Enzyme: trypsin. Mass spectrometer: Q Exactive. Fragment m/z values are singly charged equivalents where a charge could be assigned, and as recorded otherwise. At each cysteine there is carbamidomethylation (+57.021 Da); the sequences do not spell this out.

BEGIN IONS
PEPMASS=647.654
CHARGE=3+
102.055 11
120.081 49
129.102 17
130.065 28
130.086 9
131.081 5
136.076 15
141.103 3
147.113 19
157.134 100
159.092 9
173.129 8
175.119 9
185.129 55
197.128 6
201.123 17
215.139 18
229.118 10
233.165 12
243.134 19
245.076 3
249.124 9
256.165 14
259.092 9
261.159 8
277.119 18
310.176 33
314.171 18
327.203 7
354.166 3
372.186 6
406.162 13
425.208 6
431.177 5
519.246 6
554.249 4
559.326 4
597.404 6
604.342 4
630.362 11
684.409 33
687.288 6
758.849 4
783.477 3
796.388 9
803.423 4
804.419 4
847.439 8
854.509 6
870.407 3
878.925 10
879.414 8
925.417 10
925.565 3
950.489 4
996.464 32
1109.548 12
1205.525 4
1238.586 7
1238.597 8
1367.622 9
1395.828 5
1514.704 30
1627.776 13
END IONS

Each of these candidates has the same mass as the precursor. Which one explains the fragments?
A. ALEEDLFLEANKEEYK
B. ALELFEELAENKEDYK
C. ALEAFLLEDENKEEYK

Candidate B. The counts of b and y ions that match are 6 for A, 15 for B and 6 for C.

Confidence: 99%
Peak labels: 147.113: y1+; 310.176: y2+; 425.208: y3+; 554.249: y4+; 796.388: y6+; 925.417: y7+; 996.464: y8+; 1109.548: y9+; 1238.586: y10+; 1367.622: y11+; 1514.704: y12+; 1627.776: y13+; 878.925: y14++; 185.129: b2+; 314.171: b3+; 129.102: y1-H2O+; 130.086: y1-NH3+; 870.407: y14-NH3++; 157.134: a2+; 215.139: internal LE-CO; 233.165: internal LF-CO; 243.134: internal LE; 245.076: internal ED; 249.124: internal FE-CO; 259.092: internal EE; 261.159: internal LF; 277.119: internal FE; 372.186: internal ENK; 406.162: internal FEE; 519.246: internal ELFE; 102.055: immonium E; 120.081: immonium F; 136.076: immonium Y